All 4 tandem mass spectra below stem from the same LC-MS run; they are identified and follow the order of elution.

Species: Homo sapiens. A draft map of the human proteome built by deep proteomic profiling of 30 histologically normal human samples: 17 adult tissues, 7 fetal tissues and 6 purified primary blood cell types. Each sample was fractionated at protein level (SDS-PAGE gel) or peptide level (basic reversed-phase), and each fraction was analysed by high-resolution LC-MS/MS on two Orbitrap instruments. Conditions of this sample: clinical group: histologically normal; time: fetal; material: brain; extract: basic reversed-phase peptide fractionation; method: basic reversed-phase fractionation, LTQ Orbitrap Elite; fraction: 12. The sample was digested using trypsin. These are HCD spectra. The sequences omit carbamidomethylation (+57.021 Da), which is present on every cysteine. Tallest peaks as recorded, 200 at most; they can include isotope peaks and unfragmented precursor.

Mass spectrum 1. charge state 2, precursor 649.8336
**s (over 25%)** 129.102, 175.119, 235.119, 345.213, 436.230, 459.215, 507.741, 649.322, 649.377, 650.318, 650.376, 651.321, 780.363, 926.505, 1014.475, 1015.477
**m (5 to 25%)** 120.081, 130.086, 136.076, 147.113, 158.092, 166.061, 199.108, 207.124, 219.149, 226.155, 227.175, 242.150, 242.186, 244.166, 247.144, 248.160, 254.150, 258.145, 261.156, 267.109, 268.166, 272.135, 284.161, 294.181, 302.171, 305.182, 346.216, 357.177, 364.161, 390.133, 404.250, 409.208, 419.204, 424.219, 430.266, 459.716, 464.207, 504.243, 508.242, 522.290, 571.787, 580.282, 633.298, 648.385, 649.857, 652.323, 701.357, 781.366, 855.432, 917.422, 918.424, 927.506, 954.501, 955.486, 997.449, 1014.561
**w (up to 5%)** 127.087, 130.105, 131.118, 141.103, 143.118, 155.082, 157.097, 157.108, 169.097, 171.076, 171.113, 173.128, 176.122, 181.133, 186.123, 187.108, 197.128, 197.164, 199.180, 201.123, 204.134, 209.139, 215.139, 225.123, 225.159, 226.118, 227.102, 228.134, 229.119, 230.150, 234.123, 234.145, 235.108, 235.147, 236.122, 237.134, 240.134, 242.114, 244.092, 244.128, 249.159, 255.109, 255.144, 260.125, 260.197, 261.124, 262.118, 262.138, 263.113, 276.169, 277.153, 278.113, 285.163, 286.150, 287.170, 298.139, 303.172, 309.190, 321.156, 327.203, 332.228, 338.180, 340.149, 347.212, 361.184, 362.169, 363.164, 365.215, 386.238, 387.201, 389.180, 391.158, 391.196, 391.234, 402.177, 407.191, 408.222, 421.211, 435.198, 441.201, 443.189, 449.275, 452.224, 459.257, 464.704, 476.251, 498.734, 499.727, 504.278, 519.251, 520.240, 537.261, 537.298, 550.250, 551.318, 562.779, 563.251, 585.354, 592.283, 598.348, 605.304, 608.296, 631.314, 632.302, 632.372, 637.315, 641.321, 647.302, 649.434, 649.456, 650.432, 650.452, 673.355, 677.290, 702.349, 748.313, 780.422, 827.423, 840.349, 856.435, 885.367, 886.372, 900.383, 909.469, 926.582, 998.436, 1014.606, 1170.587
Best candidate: [+43.0058]-LKPHEAQNYR (99%)
Modified residues: carbamylation on the N-terminus | Molecular formula: C56H87N19O17 | Monoisotopic mass: 1297.6527 Da | Precursor error: -0.1 ppm | Bond coverage: 8 of 9 | Protein's organism: Homo sapiens | Stretches of unproven order: E5-A6
Assignments: 129.102 [a1], 1014.475 [y8], 780.363 [y6], 459.215 [y7(2+)], 507.741 [y8(2+)], 1015.477 [y8+i], 175.119 [y1], 917.422 [y7], 459.716 [y7(2+)+i], 508.242 [y8(2+)+i], 781.366 [y6+i], 268.166 [b2-NH3], 918.424 [y7+i], 136.076 [imm(Y)], 364.161 [internal PHE], 158.092 [y1-NH3], 997.449 [y8-NH3], 580.282 [y4], 571.787 [y9(2+)], 435.198 [y3-NH3], 130.105 [a1+i], 452.224 [y3], 641.321 [prec-NH3(2+)], 498.734 [y8-H2O(2+)], 321.156 [y2-NH3], 631.314 [b5-NH3], 443.189 [internal EAQN], 563.251 [y4-NH3], 338.180 [y2], 157.108 [y1-H2O], 562.779 [b9(2+)], 157.097 [b1], 365.215 [b3-NH3], 176.122 [y1+i]

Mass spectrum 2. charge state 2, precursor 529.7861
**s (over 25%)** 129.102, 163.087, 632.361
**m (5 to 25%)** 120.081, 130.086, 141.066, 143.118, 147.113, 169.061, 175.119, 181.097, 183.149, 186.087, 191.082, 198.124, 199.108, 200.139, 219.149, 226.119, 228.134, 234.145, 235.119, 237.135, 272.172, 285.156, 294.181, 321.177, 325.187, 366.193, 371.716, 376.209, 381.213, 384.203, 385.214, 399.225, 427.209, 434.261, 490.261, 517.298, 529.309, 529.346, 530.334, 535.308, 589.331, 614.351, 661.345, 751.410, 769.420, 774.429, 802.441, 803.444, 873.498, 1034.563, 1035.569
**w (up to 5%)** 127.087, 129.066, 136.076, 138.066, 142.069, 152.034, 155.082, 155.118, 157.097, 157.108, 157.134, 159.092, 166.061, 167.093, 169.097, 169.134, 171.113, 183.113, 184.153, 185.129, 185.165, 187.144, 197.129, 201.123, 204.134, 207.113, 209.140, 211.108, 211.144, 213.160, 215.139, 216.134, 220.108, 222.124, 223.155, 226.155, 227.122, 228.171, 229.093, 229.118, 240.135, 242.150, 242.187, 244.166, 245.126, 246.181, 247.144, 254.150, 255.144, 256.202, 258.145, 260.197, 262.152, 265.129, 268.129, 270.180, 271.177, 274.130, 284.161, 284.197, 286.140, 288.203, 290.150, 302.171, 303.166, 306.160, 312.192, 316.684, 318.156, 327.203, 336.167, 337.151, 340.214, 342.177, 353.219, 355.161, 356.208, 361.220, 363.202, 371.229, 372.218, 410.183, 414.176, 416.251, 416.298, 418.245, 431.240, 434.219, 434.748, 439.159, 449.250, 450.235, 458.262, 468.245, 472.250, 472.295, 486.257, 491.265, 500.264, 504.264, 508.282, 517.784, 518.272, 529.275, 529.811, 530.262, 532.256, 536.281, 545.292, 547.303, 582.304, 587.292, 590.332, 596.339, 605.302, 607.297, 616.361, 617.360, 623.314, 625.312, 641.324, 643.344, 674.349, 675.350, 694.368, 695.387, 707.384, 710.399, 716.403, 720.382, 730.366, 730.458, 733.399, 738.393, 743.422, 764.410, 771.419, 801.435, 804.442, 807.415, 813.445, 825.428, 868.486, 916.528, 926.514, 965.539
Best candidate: [+43.0058]-FVHPTLSSK (99%)
Modified residues: carbamylation on the N-terminus | Molecular formula: C48H75N13O14 | Monoisotopic mass: 1057.5556 Da | Precursor error: +1.9 ppm | Bond coverage: 8 of 8 | Protein's organism: Homo sapiens | Stretches of unproven order: none
Assignments: 632.361 [y6], 129.102 [y1-H2O], 163.087 [a1], 191.082 [b1], 385.214 [y7(2+)], 321.177 [y3], 120.081 [imm(F)], 147.113 [y1], 130.086 [y1-NH3], 535.308 [y5], 427.209 [b3], 769.420 [y7], 235.119 [internal HP], 234.145 [y2], 751.410 [y7-H2O], 434.261 [y4], 614.351 [y6-H2O], 237.135 [internal VH], 199.108 [internal PT], 294.181 [internal PTL-H2O], 376.209 [y7-H2O(2+)], 399.225 [internal PTLS], 517.298 [y5-H2O], 181.097 [internal PT-H2O], 216.134 [y2-H2O], 312.192 [internal PTL], 209.140 [internal VH-CO], 486.257 [internal PTLSS], 187.144 [internal TL-CO], 183.113 [internal LS-H2O], 201.123 [internal LS], 197.129 [internal TL-H2O], 290.150 [b2], 625.312 [b5], 316.684 [y6(2+)], 171.113 [internal PT-CO], 868.486 [y8], 303.166 [y3-H2O], 807.415 [b7-H2O], 215.139 [internal TL], 607.297 [b5-H2O], 284.161 [internal TLS-H2O], 449.250 [internal HPTL], 416.251 [y4-H2O], 738.393 [b6], 720.382 [b6-H2O], 710.399 [a6], 302.171 [internal TLS], 318.156 [internal HPT-H2O], 262.152 [a2], 434.748 [y8(2+)], 336.167 [internal HPT], 825.428 [b7]

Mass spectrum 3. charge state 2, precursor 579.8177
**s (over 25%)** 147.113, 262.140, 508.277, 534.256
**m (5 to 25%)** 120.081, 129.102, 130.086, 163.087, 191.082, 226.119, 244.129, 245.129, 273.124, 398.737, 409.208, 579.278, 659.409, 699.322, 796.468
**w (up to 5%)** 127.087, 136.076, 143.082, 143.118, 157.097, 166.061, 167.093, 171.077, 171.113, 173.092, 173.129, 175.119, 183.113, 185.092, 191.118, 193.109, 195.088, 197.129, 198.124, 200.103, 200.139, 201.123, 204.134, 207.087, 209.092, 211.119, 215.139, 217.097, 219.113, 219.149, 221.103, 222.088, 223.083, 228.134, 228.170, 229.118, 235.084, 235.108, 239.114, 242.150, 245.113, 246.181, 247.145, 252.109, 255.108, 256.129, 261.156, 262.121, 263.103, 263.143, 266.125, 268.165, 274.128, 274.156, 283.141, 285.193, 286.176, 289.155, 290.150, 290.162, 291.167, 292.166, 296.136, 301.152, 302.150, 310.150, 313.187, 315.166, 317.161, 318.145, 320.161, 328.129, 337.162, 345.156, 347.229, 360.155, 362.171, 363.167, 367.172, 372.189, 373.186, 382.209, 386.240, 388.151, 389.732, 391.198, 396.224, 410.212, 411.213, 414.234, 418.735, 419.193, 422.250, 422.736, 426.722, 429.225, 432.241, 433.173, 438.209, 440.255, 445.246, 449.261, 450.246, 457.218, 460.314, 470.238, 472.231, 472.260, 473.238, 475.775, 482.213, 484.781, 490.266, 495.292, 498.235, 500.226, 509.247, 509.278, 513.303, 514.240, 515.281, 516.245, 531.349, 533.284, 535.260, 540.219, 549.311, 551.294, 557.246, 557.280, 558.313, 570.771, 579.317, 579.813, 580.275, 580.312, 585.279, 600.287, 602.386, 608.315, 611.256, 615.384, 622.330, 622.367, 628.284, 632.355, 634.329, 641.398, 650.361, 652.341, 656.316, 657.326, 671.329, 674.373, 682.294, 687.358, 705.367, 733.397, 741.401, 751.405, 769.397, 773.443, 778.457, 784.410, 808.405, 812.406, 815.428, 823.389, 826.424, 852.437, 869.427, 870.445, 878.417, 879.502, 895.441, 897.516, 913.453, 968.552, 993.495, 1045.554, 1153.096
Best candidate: [+43.0058]-FATHGAALTVK (99%)
Modified residues: carbamylation on the N-terminus | Molecular formula: C52H83N15O15 | Monoisotopic mass: 1157.6193 Da | Precursor error: +1.3 ppm | Bond coverage: 10 of 10 | Protein's organism: Homo sapiens | Stretches of unproven order: none
Assignments: 147.113 [y1], 129.102 [y1-H2O], 130.086 [y1-NH3], 120.081 [imm(F)], 659.409 [y7], 398.737 [y8(2+)], 699.322 [b7], 796.468 [y8], 163.087 [a1], 191.082 [b1], 262.121 [b2], 246.181 [y2], 628.284 [b6], 895.441 [b9-H2O], 347.229 [y3], 897.516 [y9], 812.406 [b8], 449.261 [y9(2+)], 557.246 [b5], 337.162 [internal HGAA], 602.386 [y6], 460.314 [y4], 531.349 [y5], 484.781 [y10(2+)], 500.226 [b4], 968.552 [y10], 482.213 [b4-H2O], 913.453 [b9], 228.170 [y2-H2O], 266.125 [internal HGA], 641.398 [y7-H2O], 778.457 [y8-H2O], 389.732 [y8-H2O(2+)], 313.187 [internal GAAL], 440.255 [y9-H2O(2+)], 296.136 [internal THG], 367.172 [internal ATHG], 475.775 [y10-H2O(2+)], 200.103 [internal GAA], 784.410 [a8], 268.165 [internal ALT-H2O], 286.176 [internal ALT], 472.231 [a4], 363.167 [b3], 879.502 [y9-H2O], 345.156 [b3-H2O], 600.287 [a6], 671.329 [a7], 310.150 [internal ATH]

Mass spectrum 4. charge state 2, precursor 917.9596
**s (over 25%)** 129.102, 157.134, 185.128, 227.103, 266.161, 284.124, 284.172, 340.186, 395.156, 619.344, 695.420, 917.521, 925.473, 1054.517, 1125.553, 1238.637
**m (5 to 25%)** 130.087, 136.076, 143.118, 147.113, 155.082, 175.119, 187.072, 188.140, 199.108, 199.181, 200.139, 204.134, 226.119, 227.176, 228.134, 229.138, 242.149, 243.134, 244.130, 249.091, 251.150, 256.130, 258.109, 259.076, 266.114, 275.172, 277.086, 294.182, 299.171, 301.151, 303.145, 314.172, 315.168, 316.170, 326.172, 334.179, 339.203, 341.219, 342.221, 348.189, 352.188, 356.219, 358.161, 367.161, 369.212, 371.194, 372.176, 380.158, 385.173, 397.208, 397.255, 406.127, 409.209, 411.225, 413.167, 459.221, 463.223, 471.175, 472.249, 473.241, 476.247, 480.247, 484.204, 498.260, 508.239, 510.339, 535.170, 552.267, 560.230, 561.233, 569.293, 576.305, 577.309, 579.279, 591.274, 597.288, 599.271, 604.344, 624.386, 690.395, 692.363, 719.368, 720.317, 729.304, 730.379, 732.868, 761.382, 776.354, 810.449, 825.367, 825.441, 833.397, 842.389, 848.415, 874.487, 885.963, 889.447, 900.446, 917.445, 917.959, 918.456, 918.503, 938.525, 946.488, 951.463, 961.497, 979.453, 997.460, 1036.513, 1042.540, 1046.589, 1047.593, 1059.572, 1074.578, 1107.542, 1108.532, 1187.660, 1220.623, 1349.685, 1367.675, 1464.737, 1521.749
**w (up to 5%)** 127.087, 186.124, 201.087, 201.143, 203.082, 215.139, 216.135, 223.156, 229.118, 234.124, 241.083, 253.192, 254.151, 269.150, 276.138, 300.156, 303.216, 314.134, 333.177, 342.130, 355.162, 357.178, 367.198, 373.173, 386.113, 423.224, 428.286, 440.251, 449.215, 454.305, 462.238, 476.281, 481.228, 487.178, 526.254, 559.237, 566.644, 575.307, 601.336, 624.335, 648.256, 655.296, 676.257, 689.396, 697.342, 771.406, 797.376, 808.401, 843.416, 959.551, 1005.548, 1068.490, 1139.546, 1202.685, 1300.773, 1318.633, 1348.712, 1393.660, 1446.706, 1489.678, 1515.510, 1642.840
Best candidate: LAQ[+0.9840]GPELAEDDANLLHK (99%)
Modified residues: deamidation on Q3 | Molecular formula: C79H127N21O29 | Monoisotopic mass: 1833.9109 Da | Precursor error: -3.4 ppm | Bond coverage: 15 of 16 | Protein's organism: Homo sapiens | Stretches of unproven order: L1-A2
Assignments: 1125.553 [y10], 284.172 [y2], 1238.637 [y11], 1054.517 [y9], 284.124 [internal Q[+0.9840]GP], 185.128 [b2], 925.473 [y8], 340.186 [internal PEL], 266.161 [y2-H2O], 157.134 [a2], 129.102 [y1-H2O], 695.420 [y6], 810.449 [y7], 397.255 [y3], 1464.737 [y13], 299.171 [internal ANL], 1521.749 [y14], 147.113 [y1], 341.219 [internal NLL], 397.208 [internal GPEL], 579.279 [b6-H2O], 258.109 [internal AQ[+0.9840]G], 918.456 [prec(2+)+i], 597.288 [b6], 413.167 [internal Q[+0.9840]GPE], 732.868 [y13(2+)], 510.339 [y4], 1367.675 [y12], 569.293 [a6], 411.225 [internal PELA], 624.386 [y5], 314.172 [b3], 1036.513 [y9-H2O], 130.087 [y1-NH3], 917.959 [prec(2+)], 1107.542 [y10-H2O], 1220.623 [y11-H2O], 371.194 [b4], 761.382 [y14(2+)], 1108.532 [y10-NH3], 692.363 [b7-H2O], 655.296 [internal PELAED], 355.162 [internal AQ[+0.9840]GP]